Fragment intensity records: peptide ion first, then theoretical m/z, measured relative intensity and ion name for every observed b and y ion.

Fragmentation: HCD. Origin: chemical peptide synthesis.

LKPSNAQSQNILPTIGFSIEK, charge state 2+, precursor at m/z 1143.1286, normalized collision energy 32
991.546; 1.00 = y9
680.361; 0.49 = y6
1104.630; 0.30 = y10
1022.539; 0.24 = y19++
1294.711; 0.21 = b12
476.271; 0.21 = y4
1181.627; 0.13 = b11
276.155; 0.13 = y2
1546.848; 0.11 = y14
793.445; 0.11 = y7
1331.757; 0.09 = y12
623.340; 0.09 = y5
389.239; 0.08 = y3
1217.714; 0.06 = y11
147.113; 0.06 = y1
1068.543; 0.06 = b10
1086.587; 0.06 = y20++
894.493; 0.06 = y8
242.186; 0.05 = b2
739.410; 0.04 = b7
1674.906; 0.03 = y15
611.351; 0.03 = b6
1459.816; 0.03 = y13
1605.896; 0.03 = b15
1492.812; 0.02 = b14
954.500; 0.02 = b9
826.442; 0.02 = b8
1005.555; 0.02 = b19++
1745.943; 0.02 = y16
540.314; 0.01 = b5
591.317; 0.01 = b11++
1809.986; 0.01 = b17
339.239; 0.01 = b3
1662.917; 0.01 = b16
647.859; 0.01 = b12++
1947.018; 0.01 = y18
746.910; 0.01 = b14++
803.452; 0.01 = b15++
534.775; 0.01 = b10++
426.271; 0.01 = b4
831.962; 0.01 = b16++
1391.764; 0.01 = b13
1859.986; 0.01 = y17

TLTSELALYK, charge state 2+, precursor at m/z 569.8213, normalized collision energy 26
924.504; 1.00 = y8
215.139; 0.45 = b2
823.456; 0.22 = y7
736.424; 0.07 = y6
316.187; 0.06 = b3
607.381; 0.06 = y5
462.755; 0.06 = y8++
310.176; 0.05 = y2
494.297; 0.04 = y4
423.260; 0.04 = y3
147.113; 0.03 = y1
519.297; 0.02 = y9++
1037.588; 0.01 = y9
412.232; 0.01 = y7++
716.383; 0.01 = b7
532.261; 0.01 = b5
645.345; 0.01 = b6
403.219; 0.01 = b4
829.467; 0.01 = b8
992.530; 0.01 = b9

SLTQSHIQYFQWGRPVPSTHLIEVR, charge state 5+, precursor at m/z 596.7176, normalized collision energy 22
201.123; 1.00 = b2
592.329; 0.14 = y15+++
274.187; 0.13 = y2
516.314; 0.12 = y4
302.171; 0.10 = b3
629.398; 0.10 = y5
578.290; 0.10 = b14+++
383.732; 0.07 = y6++
641.351; 0.05 = y16+++
738.392; 0.05 = y18+++
850.784; 0.04 = y21+++
448.235; 0.04 = b8++
526.298; 0.03 = y9++
403.230; 0.03 = y3
549.642; 0.02 = y14+++
175.119; 0.02 = y1
430.230; 0.01 = b4

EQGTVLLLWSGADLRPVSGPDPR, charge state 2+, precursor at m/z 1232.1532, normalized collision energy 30
272.172; 1.00 = y2
1093.611; 0.09 = y10
175.119; 0.03 = y1
1370.695; 0.02 = b13
1167.632; 0.02 = y22++
824.426; 0.01 = y8
854.498; 0.01 = b8
741.414; 0.01 = b7
1639.880; 0.01 = b15
628.330; 0.01 = b6
1040.578; 0.01 = b9
541.273; 0.01 = y5

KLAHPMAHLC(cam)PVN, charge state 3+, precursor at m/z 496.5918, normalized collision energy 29
580.297; 1.00 = b10++
133.061; 0.80 = y1
678.357; 0.34 = b12++
500.281; 0.22 = b9++
443.739; 0.20 = b8++
450.282; 0.15 = b4
628.823; 0.14 = b11++
329.182; 0.10 = y3
886.472; 0.06 = b8
999.556; 0.05 = b9
1159.586; 0.03 = b10
232.129; 0.03 = y2
749.413; 0.02 = b7
242.186; 0.02 = b2
489.213; 0.01 = y4
680.337; 0.01 = y12++
225.645; 0.01 = b4++
313.223; 0.01 = b3
375.210; 0.01 = b7++

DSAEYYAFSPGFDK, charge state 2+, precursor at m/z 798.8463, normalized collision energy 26
1031.483; 1.00 = y9
563.282; 0.89 = y5
868.420; 0.87 = y8
650.314; 0.71 = y6
797.383; 0.65 = y7
403.146; 0.65 = b4
1194.547; 0.61 = y10
566.209; 0.30 = b5
274.103; 0.22 = b3
1323.589; 0.17 = y11
800.310; 0.13 = b7
729.273; 0.13 = b6
262.140; 0.12 = y2
203.066; 0.11 = b2
147.113; 0.05 = y1
947.378; 0.05 = b8
466.230; 0.05 = y4
1034.410; 0.04 = b9
409.208; 0.04 = y3
597.777; 0.03 = y10++
1394.626; 0.03 = y12
697.817; 0.01 = y12++

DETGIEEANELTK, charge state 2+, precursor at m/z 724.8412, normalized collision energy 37
245.077; 1.00 = b2
933.452; 0.71 = y8
147.113; 0.33 = y1
248.160; 0.33 = y2
804.410; 0.32 = y7
361.245; 0.30 = y3
675.367; 0.27 = y6
403.146; 0.26 = b4
604.330; 0.21 = y5
1103.558; 0.18 = y10
346.124; 0.14 = b3
490.287; 0.13 = y4
1046.536; 0.12 = y9
1204.606; 0.05 = y11
516.230; 0.05 = b5